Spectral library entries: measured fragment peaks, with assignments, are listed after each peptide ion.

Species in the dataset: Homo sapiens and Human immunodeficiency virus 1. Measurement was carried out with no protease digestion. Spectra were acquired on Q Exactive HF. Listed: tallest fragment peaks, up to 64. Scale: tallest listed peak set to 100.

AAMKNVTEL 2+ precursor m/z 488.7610
{70.065, 16}
{72.081, 21} imm(V)
{74.060, 10} imm(T)
{84.044, 6} imm(E-18)
{84.081, 12} imm(K-17)
{86.097, 38} imm(L/I)
{102.055, 8} imm(E)
{104.053, 5} imm(M)
{104.071, 3}
{110.071, 6}
{115.087, 10} a2
{120.081, 6}
{129.102, 17}
{132.102, 22} y1
{136.076, 14}
{143.081, 8} b2
{143.118, 3}
{147.076, 2}
{166.086, 7}
{171.113, 4}
{173.092, 3}
{197.128, 6}
{203.103, 2}
{207.113, 9}
{213.087, 2}
{213.553, 2}
{214.119, 1}
{231.097, 4}
{233.150, 3}
{235.108, 4}
{243.134, 20} y2-18
{243.155, 2}
{253.093, 7}
{253.118, 2}
{284.160, 5}
{299.135, 2}
{311.146, 8}
{317.217, 2}
{366.177, 2}
{423.199, 4}
{472.240, 2}
{516.260, 1} b5
{521.282, 2}
{542.276, 2}
{555.306, 2}
{587.332, 3} a6
{612.328, 2}
{615.328, 4} b6
{658.367, 6}
{670.370, 2}
{690.356, 2}
{697.417, 2}
{698.365, 4} b7-18
{716.375, 3} b7
{725.412, 2}
{727.389, 2}
{744.369, 2}
{745.398, 2}
{931.492, 1}
{941.431, 7}
{941.518, 2}
{960.467, 13}
{977.497, 100}
{1122.571, 2}
Reliability: 98%

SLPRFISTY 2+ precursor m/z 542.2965
{84.045, 5}
{84.081, 21}
{86.097, 93} imm(L/I)
{102.055, 5}
{104.053, 4}
{104.071, 6}
{110.071, 7}
{115.087, 5}
{120.081, 44} imm(F)
{129.102, 24}
{132.102, 6}
{136.076, 54} imm(Y)
{143.118, 3}
{150.058, 3}
{159.076, 4}
{161.092, 5} int(ST-28)
{165.055, 18}
{166.086, 21}
{169.133, 5}
{171.113, 4}
{173.092, 8}
{173.129, 100} a2
{182.081, 53} y1
{184.073, 3}
{189.087, 9} int(ST)
{197.128, 3}
{201.123, 23} b2
{207.113, 4}
{213.420, 6}
{219.134, 4}
{226.118, 5}
{233.165, 3} int(FI-28)
{235.144, 6}
{243.155, 4}
{249.160, 6}
{253.118, 5}
{261.160, 6} int(FI)
{279.206, 4}
{283.129, 17} y2
{311.146, 3}
{334.140, 7}
{341.207, 3}
{357.213, 3}
{444.268, 6}
{514.313, 9} int(LPRF)
{569.371, 3}
{583.335, 3} b5-18
{601.346, 10} b5
{683.413, 6}
{684.383, 5}
{686.434, 5} a6
{699.429, 6}
{702.392, 10} int(PRFIST)
{714.429, 12} b6
{727.424, 8}
{731.297, 3}
{739.482, 3}
{783.450, 4} b7-18
{801.461, 8} b7
{847.445, 17}
{874.514, 4} a8
{883.466, 46} y7
{902.508, 8} b8
{1365.784, 3}
Reliability: 99%

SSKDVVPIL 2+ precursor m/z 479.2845
{70.065, 100} imm(P)
{72.081, 43} imm(V)
{73.065, 2}
{84.044, 3}
{84.081, 21} imm(K-17)
{86.096, 79} imm(L/I)
{110.071, 4}
{115.087, 2}
{116.071, 2}
{120.081, 13}
{129.102, 17}
{132.102, 35} y1
{136.076, 4}
{137.132, 2}
{143.081, 2}
{143.118, 5}
{145.097, 4}
{147.102, 7}
{166.086, 3}
{171.113, 5}
{173.092, 4}
{173.129, 2}
{183.150, 35} int(PI-28)
{184.073, 5}
{185.129, 2}
{185.165, 2}
{187.108, 2} int(DV-28)
{201.124, 3}
{207.113, 4}
{211.144, 30} int(PI)
{213.160, 2}
{215.103, 2} int(DV)
{225.124, 1}
{244.129, 2} int(KD)
{245.186, 9} y2
{253.130, 2}
{267.134, 3}
{267.145, 1}
{269.161, 2}
{311.146, 3}
{314.171, 3} int(DVV)
{342.239, 27} y3
{400.183, 2} b4-18
{418.194, 8} b4
{442.266, 8} int(KDVV)
{489.267, 2} a5
{499.251, 3} b5-18
{515.247, 3}
{517.262, 15} b5
{586.319, 5}
{588.335, 12} a6
{598.320, 7} b6-18
{614.315, 19}
{616.330, 64} b6
{628.331, 2}
{684.393, 2}
{685.391, 32} a7
{695.374, 3} b7-18
{713.383, 24} b7
{727.399, 2}
{767.440, 2}
{798.471, 3} a8
{826.468, 3} b8
{1091.552, 2}
Reliability: 99%

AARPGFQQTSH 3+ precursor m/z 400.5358
{84.044, 36} imm(Q-17)
{84.081, 12}
{86.097, 13}
{101.071, 17} imm(Q)
{104.071, 6}
{110.071, 33} imm(H)
{112.087, 3} imm(R-17)
{115.087, 18} a2
{120.081, 51} imm(F)
{129.066, 4}
{129.102, 17}
{136.076, 8}
{143.082, 7} b2
{155.082, 4} int(PG)
{156.077, 75} y1
{166.086, 3}
{177.087, 5}
{211.119, 6}
{212.103, 3}
{213.702, 4}
{225.098, 12} y2-18
{228.098, 4} y4-17^2+
{228.146, 4} int(AR)
{240.098, 4}
{243.109, 25} y2
{243.155, 4}
{251.150, 4}
{254.175, 11}
{299.183, 26} b3
{321.913, 63}
{326.146, 3} y3-18
{339.924, 6}
{340.908, 6}
{344.157, 21} y3
{383.217, 6}
{425.262, 5} a5
{430.208, 3} int(PGFQ)
{437.178, 7}
{453.257, 56} b5
{454.204, 14} y4-18
{455.189, 30} y4-17
{472.215, 9} y4
{475.278, 3}
{501.293, 6}
{537.277, 3}
{547.755, 3}
{565.237, 7}
{566.220, 9}
{572.330, 100} a6
{582.263, 12} y5-18
{583.247, 25} y5-17
{586.309, 4}
{600.325, 55} b6
{617.351, 20}
{700.390, 3} a7
{728.384, 18} b7
{798.458, 26}
{1040.490, 10} y9-17
{1057.517, 9} y9
{1111.527, 18} y10-17
{1113.652, 7}
{1128.555, 8} y10
{1161.673, 3}
{1225.535, 5}
Reliability: 99%

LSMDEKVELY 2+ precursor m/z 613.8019
{86.097, 100} imm(L/I)
{102.055, 5} imm(E)
{104.053, 22} imm(M)
{110.071, 9}
{120.081, 19}
{125.108, 2}
{129.102, 26}
{132.102, 4}
{136.076, 33} imm(Y)
{143.082, 3}
{155.118, 3}
{165.055, 15}
{166.087, 3}
{173.129, 22} a2
{182.081, 56} y1
{183.113, 3} b2-18
{191.085, 3} int(SM-28)
{201.124, 28} b2
{203.103, 6}
{215.139, 3} int(EL-28)
{219.080, 3} int(SM)
{223.108, 3}
{226.155, 2}
{229.119, 3} int(VE)
{240.134, 3}
{243.134, 2} int(EL)
{247.075, 3} int(MD)
{269.113, 7}
{270.182, 3}
{283.129, 3}
{295.166, 13} y2
{314.154, 4} b3-18
{334.107, 2} int(SMD)
{345.145, 4}
{357.214, 2} int(EKV)
{376.117, 2} int(MDE)
{398.219, 5}
{447.191, 2} b4
{463.150, 3} int(SMDE)
{470.298, 6} int(KVEL)
{472.241, 3} int(DEKV)
{504.213, 3} int(MDEK)
{599.341, 3}
{601.284, 3}
{603.281, 5}
{651.372, 5} y5
{690.313, 4}
{704.329, 3} b6
{714.367, 8}
{732.324, 7}
{780.414, 8} y6
{785.387, 3} b7-18
{803.397, 5} b7
{817.413, 2}
{819.356, 5}
{845.408, 13}
{895.442, 13} y7
{914.430, 3} b8-18
{932.440, 25} b8
{1026.483, 9} y8
{1045.524, 6} b9
{1084.453, 3}
{1113.515, 8} y9
{1226.533, 5}
Reliability: 99%